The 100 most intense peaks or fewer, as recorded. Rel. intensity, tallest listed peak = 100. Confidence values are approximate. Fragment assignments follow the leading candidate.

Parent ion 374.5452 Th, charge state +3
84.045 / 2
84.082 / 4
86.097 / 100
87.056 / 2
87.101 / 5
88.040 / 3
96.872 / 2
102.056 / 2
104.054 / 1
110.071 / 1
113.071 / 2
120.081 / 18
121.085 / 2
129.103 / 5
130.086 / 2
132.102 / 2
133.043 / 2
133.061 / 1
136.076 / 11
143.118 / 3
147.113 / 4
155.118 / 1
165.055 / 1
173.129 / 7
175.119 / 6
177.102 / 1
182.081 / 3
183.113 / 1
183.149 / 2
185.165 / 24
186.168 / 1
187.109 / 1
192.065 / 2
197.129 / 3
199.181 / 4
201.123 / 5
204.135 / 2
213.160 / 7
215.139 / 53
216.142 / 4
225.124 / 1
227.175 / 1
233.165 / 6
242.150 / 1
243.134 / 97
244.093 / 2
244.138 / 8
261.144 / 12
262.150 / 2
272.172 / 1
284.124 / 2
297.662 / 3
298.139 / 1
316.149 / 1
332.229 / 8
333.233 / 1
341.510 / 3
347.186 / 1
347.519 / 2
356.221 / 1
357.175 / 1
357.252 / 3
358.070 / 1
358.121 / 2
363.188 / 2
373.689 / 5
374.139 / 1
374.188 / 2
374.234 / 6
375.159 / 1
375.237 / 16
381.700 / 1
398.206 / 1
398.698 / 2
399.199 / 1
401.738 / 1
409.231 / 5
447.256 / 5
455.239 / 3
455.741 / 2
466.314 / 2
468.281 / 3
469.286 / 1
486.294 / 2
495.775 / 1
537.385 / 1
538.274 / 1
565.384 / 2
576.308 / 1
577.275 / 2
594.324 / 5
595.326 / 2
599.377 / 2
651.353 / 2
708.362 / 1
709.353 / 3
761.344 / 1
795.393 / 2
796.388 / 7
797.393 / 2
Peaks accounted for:
84.08 → K-NH3 immonium
86.10 → L/I immonium
87.06 → N immonium
87.10 → L/I immonium isotope
88.04 → D immonium
120.08 → F immonium
121.09 → F immonium isotope
129.10 → y1-H2O
130.09 → y1-NH3
147.11 → y1
185.17 → a2
186.17 → a2 isotope
213.16 → b2
297.66 → y4++
298.14 → internal LSD-H2O
316.15 → internal LSD
398.70 → y6++
399.20 → y6++ isotope
447.26 → y3
455.24 → y7++
455.74 → y7++ isotope
594.32 → y4
595.33 → y4 isotope
709.35 → y5
796.39 → y6
797.39 → y6 isotope
Peptide matches:
#1 LVLSDFNK(+58.01)K (medium)

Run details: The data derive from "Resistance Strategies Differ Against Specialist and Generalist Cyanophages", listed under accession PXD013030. The sample: organism: Synechococcus; treatment: cyanophage infection. The protease here was trypsin. Data were collected with HCD fragmentation on Q Exactive.